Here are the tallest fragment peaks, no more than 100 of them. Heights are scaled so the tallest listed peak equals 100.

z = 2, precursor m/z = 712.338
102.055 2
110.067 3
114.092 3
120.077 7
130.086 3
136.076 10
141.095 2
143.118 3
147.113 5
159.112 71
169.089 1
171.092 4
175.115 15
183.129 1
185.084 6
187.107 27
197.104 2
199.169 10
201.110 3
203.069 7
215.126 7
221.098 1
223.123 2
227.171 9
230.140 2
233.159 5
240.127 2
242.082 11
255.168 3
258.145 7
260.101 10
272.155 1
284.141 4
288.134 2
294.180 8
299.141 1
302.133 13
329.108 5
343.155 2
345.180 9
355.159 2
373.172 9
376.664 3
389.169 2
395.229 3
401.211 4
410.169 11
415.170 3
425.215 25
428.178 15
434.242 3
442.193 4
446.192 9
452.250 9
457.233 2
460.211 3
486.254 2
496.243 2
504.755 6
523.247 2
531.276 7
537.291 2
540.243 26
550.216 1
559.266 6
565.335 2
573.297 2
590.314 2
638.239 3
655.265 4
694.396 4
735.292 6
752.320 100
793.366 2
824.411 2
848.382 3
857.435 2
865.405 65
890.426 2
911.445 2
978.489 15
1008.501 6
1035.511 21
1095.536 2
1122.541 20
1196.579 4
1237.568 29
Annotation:
752.320,y6
159.112,a2
865.405,y7
1237.568,y11
187.107,b2
540.243,y4
425.215,y3
1035.511,y9
1122.541,y10
428.178,b5-H2O
978.489,y8
302.133,b3
136.076,imm(Y)
446.192,b5
373.172,internal DSGI
258.145,internal SGI
531.276,a6
735.292,y6-NH3
559.266,b6
655.265,y5
376.664,y6++
848.382,y7-NH3
638.239,y5-NH3
389.169,b4
Call: SVDSGILPDDSYR
Certainty: 0.99
PTMs: none | Molecular formula: C60H94N16O24 | Calculated monoisotopic mass: 1422.6627 Da | Cleavages seen: 9 of 12 | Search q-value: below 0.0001 | Source protein: Caspase-3 (CASP3, O93417) | Taxon: Gallus gallus | Precursor neutral mass: 1422.661 Da

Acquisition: The sample was prepared from Gallus gallus. Conditions of this sample: strain: specific-pathogen-free White Leghorn; material: spleen; time: 4 days post-infection. Protease used: trypsin. MS used: Q Exactive.